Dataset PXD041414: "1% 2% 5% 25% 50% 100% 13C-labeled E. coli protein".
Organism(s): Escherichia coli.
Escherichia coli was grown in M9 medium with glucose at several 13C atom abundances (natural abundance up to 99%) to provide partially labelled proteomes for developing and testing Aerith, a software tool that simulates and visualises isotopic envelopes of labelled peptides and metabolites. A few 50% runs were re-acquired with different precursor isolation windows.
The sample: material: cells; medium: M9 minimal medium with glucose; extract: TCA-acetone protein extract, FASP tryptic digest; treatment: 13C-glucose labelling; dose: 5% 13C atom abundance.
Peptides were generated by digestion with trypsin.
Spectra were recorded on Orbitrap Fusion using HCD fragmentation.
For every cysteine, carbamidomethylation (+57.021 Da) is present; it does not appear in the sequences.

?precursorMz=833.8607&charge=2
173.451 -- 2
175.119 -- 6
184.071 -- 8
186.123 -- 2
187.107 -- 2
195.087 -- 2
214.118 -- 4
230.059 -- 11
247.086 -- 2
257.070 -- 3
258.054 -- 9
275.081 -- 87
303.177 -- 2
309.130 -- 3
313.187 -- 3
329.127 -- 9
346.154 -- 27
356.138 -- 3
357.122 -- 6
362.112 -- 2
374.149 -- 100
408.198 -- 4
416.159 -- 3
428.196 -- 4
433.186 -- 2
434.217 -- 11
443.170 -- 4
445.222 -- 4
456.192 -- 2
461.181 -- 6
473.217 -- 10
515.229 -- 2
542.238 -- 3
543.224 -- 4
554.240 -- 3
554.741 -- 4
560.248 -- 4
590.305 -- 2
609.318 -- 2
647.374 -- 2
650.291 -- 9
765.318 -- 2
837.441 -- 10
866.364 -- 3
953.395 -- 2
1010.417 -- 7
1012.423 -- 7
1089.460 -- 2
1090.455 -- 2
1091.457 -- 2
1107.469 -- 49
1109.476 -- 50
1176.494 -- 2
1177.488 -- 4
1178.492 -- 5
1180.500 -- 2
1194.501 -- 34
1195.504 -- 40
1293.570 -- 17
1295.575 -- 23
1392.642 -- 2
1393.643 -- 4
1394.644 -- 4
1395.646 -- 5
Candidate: CNVVSPGSTDTDMQR (prob. 99%)
Elemental formula: C64H107N21O27S2
Monoisotopic mass: 1665.7087 Da
Bond coverage: 12 of 14
Measured neutral mass: 1665.707 Da
Interpreted peaks: y1+ +R (175.119), y2+ +Q (303.177), y3+ +M (434.217), y5+ +TD (650.291), y6+ +D (765.318), y7+ +T (866.364), y8+ +S (953.395), y9+ +G (1010.417), y10+ +P (1107.469), y10++ (554.240), y11+ +S (1194.501), y12+ +V (1293.570), y13+ +V (1392.642), b2+ +CN (275.081), b3+ +V (374.149), b4+ +V (473.217), b5+ +S (560.248), y10-H2O+ (1089.460), y11-H2O+ (1176.494), b2-H2O+ (257.070), b2-NH3+ (258.054), b3-H2O+ (356.138), b3-NH3+ (357.122), b4-NH3+ (456.192), b5-H2O+ (542.238), b5-NH3+ (543.224), a2+ (247.086), a3+ (346.154), a4+ (445.222), internal NV-CO (186.123), internal VS (187.107), internal NV (214.118), internal NVV (313.187), y10++ iso1 (554.741), y10-H2O+ iso1 (1090.455), y10-H2O+ iso2 (1091.457), y11+ iso1 (1195.504)